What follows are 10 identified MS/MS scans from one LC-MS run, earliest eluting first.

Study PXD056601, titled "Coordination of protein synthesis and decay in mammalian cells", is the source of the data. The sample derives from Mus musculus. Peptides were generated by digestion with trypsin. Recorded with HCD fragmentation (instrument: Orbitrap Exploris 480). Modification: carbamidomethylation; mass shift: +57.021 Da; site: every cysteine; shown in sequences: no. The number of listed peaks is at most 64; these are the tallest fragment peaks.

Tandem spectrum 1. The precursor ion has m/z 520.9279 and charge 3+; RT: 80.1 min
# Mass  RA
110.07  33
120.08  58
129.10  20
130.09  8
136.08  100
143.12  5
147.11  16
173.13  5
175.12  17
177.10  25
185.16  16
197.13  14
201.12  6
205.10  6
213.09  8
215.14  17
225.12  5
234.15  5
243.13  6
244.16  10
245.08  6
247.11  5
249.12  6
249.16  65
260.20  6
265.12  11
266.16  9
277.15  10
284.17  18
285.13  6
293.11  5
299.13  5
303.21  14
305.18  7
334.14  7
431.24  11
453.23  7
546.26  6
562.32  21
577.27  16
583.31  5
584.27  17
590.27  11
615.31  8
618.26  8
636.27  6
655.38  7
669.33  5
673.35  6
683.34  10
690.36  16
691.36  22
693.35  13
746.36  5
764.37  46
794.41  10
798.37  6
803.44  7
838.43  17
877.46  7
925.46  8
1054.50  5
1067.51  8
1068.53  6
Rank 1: ISMPDVDLNM(+15.99)KGPK
Estimated probability: 0.90
Annotated peaks:
m/z 147.11: y1
m/z 244.16: y2
m/z 690.36: y6
m/z 803.44: y7
m/z 615.31: y11^2
m/z 201.12: b2
m/z 129.10: y1-18
m/z 130.09: y1-17
m/z 583.31: y11-64^2
m/z 173.13: a2
Likely also present: YIAFDFHK (2+, m/z 520.76): b2 277.15, y2 284.17, y3 431.24, y4 546.26, y6 764.37, y7 877.46

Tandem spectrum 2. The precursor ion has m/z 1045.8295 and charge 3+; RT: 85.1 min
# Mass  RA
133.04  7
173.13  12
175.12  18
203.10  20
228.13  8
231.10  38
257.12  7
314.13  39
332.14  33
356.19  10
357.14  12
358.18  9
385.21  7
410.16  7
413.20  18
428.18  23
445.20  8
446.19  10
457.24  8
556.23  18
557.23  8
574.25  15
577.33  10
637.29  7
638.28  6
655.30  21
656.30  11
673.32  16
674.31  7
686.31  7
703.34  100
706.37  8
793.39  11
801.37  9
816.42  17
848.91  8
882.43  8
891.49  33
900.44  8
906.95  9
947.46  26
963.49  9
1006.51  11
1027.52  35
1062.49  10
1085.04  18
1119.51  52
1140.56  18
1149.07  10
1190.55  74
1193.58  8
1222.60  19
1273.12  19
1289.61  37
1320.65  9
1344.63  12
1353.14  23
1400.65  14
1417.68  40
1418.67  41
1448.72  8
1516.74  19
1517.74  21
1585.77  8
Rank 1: TETVCTFQDGALVQHQQWDGKESTITR
Estimated probability: 0.99
Annotated peaks:
m/z 175.12: y1
m/z 577.33: y5
m/z 706.37: y6
m/z 891.49: y8
m/z 1006.51: y9
m/z 1320.65: y11
m/z 1448.72: y12
m/z 1585.77: y13
m/z 793.39: y13^2
m/z 906.95: y15^2
m/z 963.49: y16^2
m/z 1027.52: y18^2
m/z 1085.04: y19^2
m/z 1149.07: y20^2
m/z 1222.60: y21^2
m/z 1273.12: y22^2
m/z 1353.14: y23^2
m/z 231.10: b2
m/z 332.14: b3
m/z 848.91: y14-17^2
m/z 1140.56: y20-17^2
m/z 1344.63: y23-17^2
m/z 314.13: b3-18
m/z 413.20: b4-18
m/z 203.10: a2
m/z 133.04: immonium C(cam)

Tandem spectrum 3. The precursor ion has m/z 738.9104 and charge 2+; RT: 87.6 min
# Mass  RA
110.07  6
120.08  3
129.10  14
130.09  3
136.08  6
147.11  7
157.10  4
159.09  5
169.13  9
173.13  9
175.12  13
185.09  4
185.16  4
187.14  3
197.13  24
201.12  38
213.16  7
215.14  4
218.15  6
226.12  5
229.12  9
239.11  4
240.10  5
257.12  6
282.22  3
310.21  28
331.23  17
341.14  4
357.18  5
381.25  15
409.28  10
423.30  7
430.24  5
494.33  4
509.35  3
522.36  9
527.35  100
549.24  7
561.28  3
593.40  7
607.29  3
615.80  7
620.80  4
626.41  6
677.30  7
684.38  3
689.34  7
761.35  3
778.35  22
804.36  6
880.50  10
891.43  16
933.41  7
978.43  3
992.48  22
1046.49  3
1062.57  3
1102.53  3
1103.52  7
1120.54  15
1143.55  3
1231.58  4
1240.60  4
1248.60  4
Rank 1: SLTLDTKDLTIEK
Estimated probability: 0.90
Annotated peaks:
m/z 147.11: y1
m/z 1062.57: y9
m/z 201.12: b2
m/z 129.10: y1-18
m/z 130.09: y1-17
m/z 173.13: a2
Likely also present: DIQQTLTQNMER (2+, m/z 738.86): y1 175.12, b2 229.12, b3 357.18, y4 549.24, y5 677.30, y6 778.35, y7 891.43, y8 992.48, y9 1120.54, y10 1248.60

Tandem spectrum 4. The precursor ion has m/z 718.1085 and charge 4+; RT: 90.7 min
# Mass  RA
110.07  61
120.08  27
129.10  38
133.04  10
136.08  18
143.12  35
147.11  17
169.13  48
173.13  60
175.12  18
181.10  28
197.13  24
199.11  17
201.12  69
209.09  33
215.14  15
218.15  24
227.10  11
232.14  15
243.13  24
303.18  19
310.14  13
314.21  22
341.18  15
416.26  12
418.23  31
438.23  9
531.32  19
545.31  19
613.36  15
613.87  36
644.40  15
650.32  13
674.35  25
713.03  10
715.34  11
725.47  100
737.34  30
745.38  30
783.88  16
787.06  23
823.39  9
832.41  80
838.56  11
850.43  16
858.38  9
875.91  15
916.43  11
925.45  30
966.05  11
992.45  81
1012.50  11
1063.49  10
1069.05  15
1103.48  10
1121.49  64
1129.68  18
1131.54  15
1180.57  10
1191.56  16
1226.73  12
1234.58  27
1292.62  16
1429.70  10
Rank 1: GLPVGSPPDSIVSPHHTSEDSELIAEAK
Estimated probability: 0.99
Annotated peaks:
m/z 147.11: y1
m/z 218.15: y2
m/z 418.23: y4
m/z 531.32: y5
m/z 644.40: y6
m/z 1191.56: y11
m/z 1292.62: y12
m/z 1429.70: y13
m/z 715.34: y13^2
m/z 783.88: y14^2
m/z 832.41: y15^2
m/z 875.91: y16^2
m/z 925.45: y17^2
m/z 1131.54: y21^2
m/z 787.06: y22^3
m/z 129.10: y1-18
m/z 201.12: y2-17
m/z 823.39: y15-18^2
m/z 916.43: y17-18^2
m/z 143.12: a2
m/z 310.14: internal PPD
m/z 341.18: internal PVGS
m/z 110.07: immonium H
Likely also present: SLLECSAEEIAGR (2+, m/z 717.85): y1 175.12, y2 232.14, y3 303.18, b3 314.21, y4 416.26, y5 545.31, y6 674.35, y7 745.38, y9 992.45, y10 1121.49, y11 1234.58

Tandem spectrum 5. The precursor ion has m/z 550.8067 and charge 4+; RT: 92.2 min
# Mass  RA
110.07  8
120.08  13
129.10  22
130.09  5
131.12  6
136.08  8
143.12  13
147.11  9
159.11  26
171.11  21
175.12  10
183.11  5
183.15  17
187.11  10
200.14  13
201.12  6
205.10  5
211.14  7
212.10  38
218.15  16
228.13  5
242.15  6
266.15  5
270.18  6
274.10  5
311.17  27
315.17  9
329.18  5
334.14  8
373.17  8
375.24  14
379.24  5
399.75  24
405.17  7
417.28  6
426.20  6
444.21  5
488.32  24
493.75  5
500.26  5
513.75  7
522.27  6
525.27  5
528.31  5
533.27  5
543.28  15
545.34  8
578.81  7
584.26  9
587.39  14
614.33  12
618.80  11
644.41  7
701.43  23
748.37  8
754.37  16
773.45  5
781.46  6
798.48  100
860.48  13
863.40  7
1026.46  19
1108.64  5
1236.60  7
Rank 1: IQDLEHHLGLALSEVQAAKK
Estimated probability: 0.95
Annotated peaks:
m/z 147.11: y1
m/z 417.28: y4
m/z 545.34: y5
m/z 644.41: y6
m/z 773.45: y7
m/z 860.48: y8
m/z 242.15: b2
m/z 493.75: b8^2
m/z 522.27: b9^2
m/z 578.81: b10^2
m/z 614.33: b11^2
m/z 129.10: y1-18
m/z 130.09: y1-17
m/z 528.31: y5-17
m/z 513.75: b9-17^2
m/z 329.18: a3
m/z 110.07: immonium H
Likely also present: VAVSADPNVPNVIVTR (3+, m/z 550.98): b2 171.11, y1 175.12, b3 270.18, y3 375.24, y4 488.32, b6 543.28, y5 587.39, y6 701.43, b8 754.37, y7 798.48, y10 1108.64

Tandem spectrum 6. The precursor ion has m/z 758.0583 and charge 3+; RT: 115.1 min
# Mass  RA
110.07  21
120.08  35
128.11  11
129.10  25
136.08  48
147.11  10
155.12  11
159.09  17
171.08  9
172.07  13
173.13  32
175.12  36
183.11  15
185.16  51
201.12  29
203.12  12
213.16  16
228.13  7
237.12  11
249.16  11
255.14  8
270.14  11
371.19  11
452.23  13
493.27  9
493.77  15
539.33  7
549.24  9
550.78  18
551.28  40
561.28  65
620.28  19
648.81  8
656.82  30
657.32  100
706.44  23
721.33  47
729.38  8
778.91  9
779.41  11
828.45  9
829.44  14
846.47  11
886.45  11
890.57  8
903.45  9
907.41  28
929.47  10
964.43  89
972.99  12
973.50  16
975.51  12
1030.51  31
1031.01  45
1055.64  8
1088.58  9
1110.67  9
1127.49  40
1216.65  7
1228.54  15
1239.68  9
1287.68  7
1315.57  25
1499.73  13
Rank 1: VIDSSDVVVQVLDARDPMGTR
Estimated probability: 0.90
Annotated peaks:
m/z 175.12: y1
m/z 561.28: y5
m/z 903.45: y8
m/z 452.23: y8^2
m/z 729.38: y13^2
m/z 778.91: y14^2
m/z 828.45: y15^2
m/z 929.47: y17^2
m/z 972.99: y18^2
m/z 1030.51: y19^2
m/z 213.16: b2
m/z 185.16: a2
m/z 779.41: y14^2 isotope
m/z 973.50: y18^2 isotope
m/z 1031.01: y19^2 isotope

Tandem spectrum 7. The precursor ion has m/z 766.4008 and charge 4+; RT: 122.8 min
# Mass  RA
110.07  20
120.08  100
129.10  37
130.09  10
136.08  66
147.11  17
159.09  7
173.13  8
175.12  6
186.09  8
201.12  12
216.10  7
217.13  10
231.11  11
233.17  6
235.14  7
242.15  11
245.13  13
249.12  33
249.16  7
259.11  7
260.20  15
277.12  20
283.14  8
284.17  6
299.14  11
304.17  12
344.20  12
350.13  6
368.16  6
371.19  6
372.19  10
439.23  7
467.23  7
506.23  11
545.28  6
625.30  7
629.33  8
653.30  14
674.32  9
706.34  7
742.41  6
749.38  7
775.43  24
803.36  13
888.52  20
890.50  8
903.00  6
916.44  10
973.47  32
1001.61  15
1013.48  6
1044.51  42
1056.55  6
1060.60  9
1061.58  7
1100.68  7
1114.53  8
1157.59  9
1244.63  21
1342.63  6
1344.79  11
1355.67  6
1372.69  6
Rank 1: EFIYYADVKEPESFPFVILGNKTDIK
Estimated probability: 0.90
Annotated peaks:
m/z 147.11: y1
m/z 260.20: y2
m/z 775.43: y7
m/z 888.52: y8
m/z 1001.61: y9
m/z 1344.79: y12
m/z 903.00: y16^2
m/z 277.12: b2
m/z 1355.67: b11
m/z 129.10: y1-18
m/z 130.09: y1-17
m/z 259.11: b2-18
m/z 372.19: b3-18
m/z 249.12: a2
m/z 217.13: internal FP-28
m/z 245.13: internal FP
m/z 344.20: internal PFV
m/z 350.13: internal YAD
m/z 120.08: immonium F
m/z 136.08: immonium Y
Likely also present: VGFYVNTFQSIAGLEENFHK (3+, m/z 767.38): y2 284.17, b3 304.17, b4 467.23, y4 545.28, y5 674.32, y8 973.47, y9 1044.51, y10 1157.59, y11 1244.63, y12 1372.69

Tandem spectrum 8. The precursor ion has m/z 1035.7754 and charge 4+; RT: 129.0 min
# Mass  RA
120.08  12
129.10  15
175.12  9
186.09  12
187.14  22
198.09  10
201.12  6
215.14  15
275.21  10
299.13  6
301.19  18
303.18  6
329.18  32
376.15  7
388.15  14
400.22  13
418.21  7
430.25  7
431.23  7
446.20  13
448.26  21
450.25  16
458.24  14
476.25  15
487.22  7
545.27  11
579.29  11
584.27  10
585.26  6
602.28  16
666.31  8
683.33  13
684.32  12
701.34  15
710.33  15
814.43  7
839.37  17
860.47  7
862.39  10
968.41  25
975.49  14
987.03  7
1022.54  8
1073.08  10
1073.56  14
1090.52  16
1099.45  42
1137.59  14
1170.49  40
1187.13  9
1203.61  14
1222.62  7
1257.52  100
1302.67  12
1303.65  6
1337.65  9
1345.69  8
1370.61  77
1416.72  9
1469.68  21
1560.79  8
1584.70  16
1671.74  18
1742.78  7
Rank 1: GTGLFPSNFVTTDLSTEVETATVDKLNVIDDDVEEIKK
Estimated probability: 0.90
Annotated peaks:
m/z 275.21: y2
m/z 860.47: y7
m/z 975.49: y8
m/z 1090.52: y9
m/z 1203.61: y10
m/z 1302.67: y11
m/z 1416.72: y12
m/z 987.03: y17^2
m/z 1022.54: y18^2
m/z 1073.08: y19^2
m/z 1137.59: y20^2
m/z 1187.13: y21^2
m/z 1345.69: y24^2
m/z 1560.79: y28^2
m/z 329.18: b4
m/z 476.25: b5
m/z 1222.62: b12
m/z 1337.65: b13
m/z 129.10: y1-18
m/z 198.09: b3-18
m/z 458.24: b5-18
m/z 301.19: a4
m/z 448.26: a5
m/z 299.13: internal PSN
m/z 446.20: internal FPSN
m/z 545.27: internal PSNFV
m/z 120.08: immonium F
Likely also present: TLNASDVLSAMEEMEFQR (2+, m/z 1035.97): y1 175.12, b2 215.14, y2 303.18, b4 400.22, y3 450.25, y4 579.29, b6 602.28, b7 701.34, y5 710.33, b8 814.43, y6 839.37, y7 968.41, y8 1099.45, y9 1170.49, y10 1257.52, y11 1370.61, y12 1469.68, y13 1584.70, y14 1671.74, y15 1742.78

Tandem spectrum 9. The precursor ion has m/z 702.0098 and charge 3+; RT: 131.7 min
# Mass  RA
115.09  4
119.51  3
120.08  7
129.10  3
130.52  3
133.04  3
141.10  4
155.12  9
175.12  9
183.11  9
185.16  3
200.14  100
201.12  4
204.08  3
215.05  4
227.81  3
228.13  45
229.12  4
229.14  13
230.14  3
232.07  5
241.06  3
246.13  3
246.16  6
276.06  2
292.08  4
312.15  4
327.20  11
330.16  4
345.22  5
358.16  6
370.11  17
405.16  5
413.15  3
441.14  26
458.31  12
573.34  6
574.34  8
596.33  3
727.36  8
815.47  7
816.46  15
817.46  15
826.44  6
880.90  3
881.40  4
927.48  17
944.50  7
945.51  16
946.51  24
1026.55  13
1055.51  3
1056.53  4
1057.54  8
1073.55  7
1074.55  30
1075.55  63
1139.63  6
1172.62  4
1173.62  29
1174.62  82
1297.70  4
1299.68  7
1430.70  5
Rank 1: ACDTLLMCIVTVMNHGLR
Estimated probability: 0.90
Annotated peaks:
m/z 175.12: y1
m/z 345.22: y3
m/z 596.33: y5
m/z 727.36: y6
m/z 826.44: y7
m/z 927.48: y8
m/z 1026.55: y9
m/z 1139.63: y10
m/z 1299.68: y11
m/z 1430.70: y12
m/z 232.07: b2
m/z 204.08: a2
m/z 133.04: immonium C(cam)

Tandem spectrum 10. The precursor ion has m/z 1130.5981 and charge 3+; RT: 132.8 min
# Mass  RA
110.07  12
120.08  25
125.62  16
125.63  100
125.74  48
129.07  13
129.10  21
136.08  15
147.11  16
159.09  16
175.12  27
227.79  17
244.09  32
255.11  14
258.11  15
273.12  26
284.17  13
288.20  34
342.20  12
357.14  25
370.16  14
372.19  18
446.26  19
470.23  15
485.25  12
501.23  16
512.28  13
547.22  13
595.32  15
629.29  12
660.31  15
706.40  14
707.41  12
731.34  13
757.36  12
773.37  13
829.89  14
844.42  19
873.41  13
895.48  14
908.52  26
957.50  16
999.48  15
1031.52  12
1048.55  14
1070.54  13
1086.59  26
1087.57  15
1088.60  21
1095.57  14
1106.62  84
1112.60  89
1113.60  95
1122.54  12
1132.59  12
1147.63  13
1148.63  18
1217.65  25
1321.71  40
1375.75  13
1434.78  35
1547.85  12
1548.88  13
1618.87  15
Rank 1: GSQVEQQELISMEQALAILSQPTPSLVLDHK
Estimated probability: 0.90
Annotated peaks:
m/z 147.11: y1
m/z 284.17: y2
m/z 512.28: y4
m/z 908.52: y8
m/z 1106.62: y10
m/z 1321.71: y12
m/z 1434.78: y13
m/z 1547.85: y14
m/z 273.12: b3
m/z 372.19: b4
m/z 501.23: b5
m/z 629.29: b6
m/z 757.36: b7
m/z 999.48: b9
m/z 129.10: y1-18
m/z 707.41: y6-17
m/z 1088.60: y10-18
m/z 1217.65: y11-17
m/z 1087.57: y20-17^2
m/z 255.11: b3-18
m/z 110.07: immonium H